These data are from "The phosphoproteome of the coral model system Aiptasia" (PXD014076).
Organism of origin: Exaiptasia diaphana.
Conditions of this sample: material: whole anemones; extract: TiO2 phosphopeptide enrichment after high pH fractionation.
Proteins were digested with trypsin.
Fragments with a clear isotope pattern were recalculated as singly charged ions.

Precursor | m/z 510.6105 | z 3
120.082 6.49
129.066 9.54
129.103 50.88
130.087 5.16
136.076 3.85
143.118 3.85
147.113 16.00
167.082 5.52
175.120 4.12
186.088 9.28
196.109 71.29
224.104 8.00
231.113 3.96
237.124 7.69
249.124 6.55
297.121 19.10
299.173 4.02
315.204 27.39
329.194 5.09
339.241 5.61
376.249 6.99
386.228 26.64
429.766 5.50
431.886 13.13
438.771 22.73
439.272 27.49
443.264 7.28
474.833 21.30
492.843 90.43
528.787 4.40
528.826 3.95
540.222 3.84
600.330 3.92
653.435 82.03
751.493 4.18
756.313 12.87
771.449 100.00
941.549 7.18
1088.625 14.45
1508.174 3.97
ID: GAQGQFGLP[Oxidation]GKKGP[Oxidation]R (35%)
Neutral mass: 1528.810 Da
Annotation: y1 = 175.120, y7 = 771.449, y7(2+) = 386.228, y9 = 941.549, y10 = 1088.625, b2 = 129.066, y2-NH3(2+) = 136.076, y11-NH3(2+) = 600.330, b4-NH3 = 297.121, internal-P[Oxidation]GK = 299.173, imm. F = 120.082